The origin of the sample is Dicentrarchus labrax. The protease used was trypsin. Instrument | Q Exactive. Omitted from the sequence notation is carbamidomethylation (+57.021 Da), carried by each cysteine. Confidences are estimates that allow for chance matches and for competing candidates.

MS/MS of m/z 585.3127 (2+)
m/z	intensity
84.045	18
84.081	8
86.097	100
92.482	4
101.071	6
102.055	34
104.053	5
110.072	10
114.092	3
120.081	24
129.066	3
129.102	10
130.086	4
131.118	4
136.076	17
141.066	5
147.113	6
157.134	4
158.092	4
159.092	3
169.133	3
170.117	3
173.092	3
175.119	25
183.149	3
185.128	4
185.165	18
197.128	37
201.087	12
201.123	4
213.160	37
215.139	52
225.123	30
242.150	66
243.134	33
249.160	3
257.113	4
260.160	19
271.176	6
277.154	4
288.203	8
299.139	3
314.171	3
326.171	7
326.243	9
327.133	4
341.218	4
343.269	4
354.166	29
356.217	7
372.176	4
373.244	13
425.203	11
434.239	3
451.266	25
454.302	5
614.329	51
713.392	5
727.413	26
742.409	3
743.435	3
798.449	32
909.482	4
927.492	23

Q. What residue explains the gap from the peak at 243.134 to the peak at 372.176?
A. Between the peaks lies a gap of 129.042, matching glutamate (E), for which the residue mass is 129.043.

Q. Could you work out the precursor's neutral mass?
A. 1168.611 Da, the result of (m/z minus 1.00728) times 2.

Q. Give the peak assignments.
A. 175.12: y1 +R, 288.20: y2 +L, 451.27: y3 +Y, 614.33: y4 +Y, 727.41: y5 +L, 798.45: y6 +A, 927.49: y7 +E, 243.13: b2 +EL, 372.18: b3 +E, 158.09: y1-NH3, 271.18: y2-NH3, 434.24: y3-NH3, 909.48: y7-H2O, 225.12: b2-H2O, 354.17: b3-H2O, 425.20: b4-H2O, 102.06: a1, 215.14: a2, 157.13: int. AL-CO, 173.09: int. EA-CO, 185.13: int. AL, 201.09: int. EA, 249.16: int. LY-CO, 277.15: int. LY, 299.14: int. YY-CO, 314.17: int. LEA, 327.13: int. YY, 84.05: E-H2O immonium, 86.10: L/I immonium, 136.08: Y immonium

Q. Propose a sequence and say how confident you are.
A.
  ELEALYYLR - 99%

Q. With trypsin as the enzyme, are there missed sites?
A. No missed cleavages.